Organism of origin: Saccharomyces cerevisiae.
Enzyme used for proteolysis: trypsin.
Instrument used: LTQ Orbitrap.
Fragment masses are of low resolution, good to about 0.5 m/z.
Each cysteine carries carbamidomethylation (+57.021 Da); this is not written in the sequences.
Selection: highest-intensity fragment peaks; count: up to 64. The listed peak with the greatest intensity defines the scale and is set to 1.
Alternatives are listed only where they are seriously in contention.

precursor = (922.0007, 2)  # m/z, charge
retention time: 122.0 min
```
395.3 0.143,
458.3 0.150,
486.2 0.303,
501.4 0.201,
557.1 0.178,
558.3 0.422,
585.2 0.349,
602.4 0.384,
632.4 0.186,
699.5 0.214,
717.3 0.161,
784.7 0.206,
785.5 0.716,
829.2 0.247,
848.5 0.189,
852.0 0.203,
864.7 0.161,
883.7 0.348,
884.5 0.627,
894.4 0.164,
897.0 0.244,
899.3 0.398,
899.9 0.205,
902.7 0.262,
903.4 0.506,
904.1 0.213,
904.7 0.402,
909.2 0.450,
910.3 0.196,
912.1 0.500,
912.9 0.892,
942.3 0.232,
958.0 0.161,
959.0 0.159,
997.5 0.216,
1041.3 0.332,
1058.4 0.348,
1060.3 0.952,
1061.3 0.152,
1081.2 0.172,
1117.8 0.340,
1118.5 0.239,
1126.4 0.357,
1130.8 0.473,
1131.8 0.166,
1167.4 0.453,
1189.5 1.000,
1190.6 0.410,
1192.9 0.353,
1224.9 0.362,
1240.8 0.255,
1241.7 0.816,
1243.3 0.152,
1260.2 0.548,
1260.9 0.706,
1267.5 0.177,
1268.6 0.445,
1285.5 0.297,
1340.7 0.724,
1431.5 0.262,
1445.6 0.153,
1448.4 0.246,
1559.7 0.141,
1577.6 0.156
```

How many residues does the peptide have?
15 amino acid residues.

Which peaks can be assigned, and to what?
395.3 = y3, 486.2 = b4-NH3, 558.3 = y4, 585.2 = b5-NH3, 602.4 = b5, 717.3 = b6, 784.7 = y13^2+, 785.5 = y6, 884.5 = y7, 912.9 = precursor-H2O^2+, 997.5 = y8, 1241.7 = y10, 1268.6 = b11-NH3, 1340.7 = y11, 1559.7 = b13-H2O

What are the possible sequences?
QFNIVDEIVNIYELK(+6) [99%]

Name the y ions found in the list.
y3, y4, y6, y7, y8, y10, y11 and y13.

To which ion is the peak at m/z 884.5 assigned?
m/z 884.5: y7, the last 7 residues (VNIYELK), charge 1+.

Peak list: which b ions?
b5 and b6.

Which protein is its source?
Peroxisomal membrane protein import receptor PEX19 (PEX19, Q07418), residues 259 to 273.